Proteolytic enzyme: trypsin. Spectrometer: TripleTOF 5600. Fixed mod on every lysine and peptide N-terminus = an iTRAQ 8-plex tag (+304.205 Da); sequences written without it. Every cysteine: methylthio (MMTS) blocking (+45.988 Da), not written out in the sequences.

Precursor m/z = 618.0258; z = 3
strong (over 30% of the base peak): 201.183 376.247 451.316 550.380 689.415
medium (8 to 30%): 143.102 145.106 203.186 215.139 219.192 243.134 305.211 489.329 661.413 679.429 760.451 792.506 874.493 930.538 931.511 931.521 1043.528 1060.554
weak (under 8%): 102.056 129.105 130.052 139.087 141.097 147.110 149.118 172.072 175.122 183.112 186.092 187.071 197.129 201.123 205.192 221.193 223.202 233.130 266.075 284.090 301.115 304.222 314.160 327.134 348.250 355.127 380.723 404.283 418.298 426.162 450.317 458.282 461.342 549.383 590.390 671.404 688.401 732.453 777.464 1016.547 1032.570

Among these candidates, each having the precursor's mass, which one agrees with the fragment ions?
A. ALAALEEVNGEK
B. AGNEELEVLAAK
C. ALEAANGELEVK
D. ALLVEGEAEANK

Choice C, ALEAANGELEVK.

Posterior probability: 99%
Peak identities: 451.316 is y1 | 550.380 is y2 | 679.429 is y3 | 792.506 is y4 | 376.247 is b1 | 489.329 is b2 | 689.415 is b4 | 760.451 is b5 | 874.493 is b6 | 931.511 is b7 | 1060.554 is b8 | 661.413 is y3-18 | 671.404 is b4-18 | 1043.528 is b8-17 | 348.250 is a1 | 461.342 is a2 | 590.390 is a3 | 732.453 is a5 | 172.072 is internal-NG | 187.071 is internal-GE | 215.139 is internal-LE-28 | 243.134 is internal-LE | 301.115 is internal-NGE | 102.056 is imm. E | 305.211 is tag ion